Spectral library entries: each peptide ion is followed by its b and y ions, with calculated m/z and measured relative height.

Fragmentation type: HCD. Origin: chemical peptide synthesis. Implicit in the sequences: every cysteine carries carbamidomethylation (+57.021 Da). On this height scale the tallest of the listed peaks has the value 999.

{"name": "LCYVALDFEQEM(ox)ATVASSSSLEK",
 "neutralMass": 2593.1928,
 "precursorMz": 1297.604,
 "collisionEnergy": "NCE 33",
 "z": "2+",
 "mz_values": [147.113,276.155,389.239,476.271,563.304,650.336,737.368,808.405],
 "intensity_values": [215,225,170,355,259,413,999,718],
 "ion": ["y1","y2","y3","y4","y5","y6","y7","y8"]}

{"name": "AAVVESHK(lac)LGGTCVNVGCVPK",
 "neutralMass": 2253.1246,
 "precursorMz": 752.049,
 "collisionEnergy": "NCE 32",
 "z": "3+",
 "mz_values": [143.081,147.113,242.150,244.166,341.218,343.234,447.738,470.261,557.293,560.286,561.301,567.276,624.297,691.840,694.352,773.397,876.441,894.468,956.456,1005.990,1006.998,1007.552,1064.573,1121.595,1190.566,1222.643,1247.587],
 "intensity_values": [241,186,707,999,232,165,15,47,12,125,374,69,55,268,60,101,59,432,39,127,13,327,138,79,20,163,16],
 "ion": ["b2","y1","b3","y2","b4","y3","b8++","b5","b6","y5","b11++","y10++","y12++","b13++","b7","y7","b17++","b8","b18++","b19++","y18++","b9","b10","b11","y11","b12","y12"]}

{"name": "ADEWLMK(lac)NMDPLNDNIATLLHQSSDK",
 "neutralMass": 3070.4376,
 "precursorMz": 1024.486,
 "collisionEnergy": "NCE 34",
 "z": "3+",
 "mz_values": [147.113,187.071,262.140,316.114,349.172,351.164,407.706,436.204,464.248,502.193,514.772,550.291,564.262,615.277,663.854,701.321,721.368,746.318,778.389,814.405,834.931,883.458,927.489,930.401,940.971,946.434,1028.537,1060.477,1099.574,1163.571,1191.517,1212.658,1306.544,1326.701,1441.728,1555.771,1668.855,1765.908,1880.935],
 "intensity_values": [136,638,108,732,137,29,11,416,11,516,26,24,391,383,28,999,56,80,76,580,16,239,313,13,29,60,488,32,858,31,20,157,18,205,194,188,40,234,20],
 "ion": ["y1","b2","y2","b3","y3","y6++","y7++","y4","y8++","b4","y9++","y10++","y5","b5","y12++","y6","y13++","b6","y14++","y7","y15++","y16++","y8","b15++","y17++","b7","y9","b8","y10","y20++","b9","y11","b10","y12","y13","y14","y15","y16","y17"]}

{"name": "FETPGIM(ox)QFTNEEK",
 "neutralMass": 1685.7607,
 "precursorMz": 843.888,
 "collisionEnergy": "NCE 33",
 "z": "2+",
 "mz_values": [147.113,276.155,277.118,378.166,405.198,519.241,521.729,578.271,620.289,655.308,705.832,767.357,770.353,792.360,895.416,1042.451,1155.535,1212.557,1309.609,1410.657],
 "intensity_values": [192,175,751,133,34,145,36,14,226,999,82,212,13,13,167,251,47,170,295,39],
 "ion": ["y1","y2","b2","b3","y3","y4","y8++","y9++","y5","y11++","y12++","y6","y13++","b7","y7","y8","y9","y10","y11","y12"]}

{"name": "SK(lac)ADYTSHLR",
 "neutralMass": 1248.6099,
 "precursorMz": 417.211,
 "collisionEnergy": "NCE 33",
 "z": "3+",
 "mz_values": [175.119,180.100,213.135,256.651,288.155,288.203,307.174,359.193,388.706,425.262,446.220,474.219,481.738,512.294,613.342,776.405,891.432,962.469],
 "intensity_values": [528,35,131,94,252,289,118,95,170,363,101,74,69,999,992,439,283,88],
 "ion": ["y1","b3++","y3++","y4++","b2","y2","y5++","b3","y6++","y3","y7++","b4","y8++","y4","y5","y6","y7","y8"]}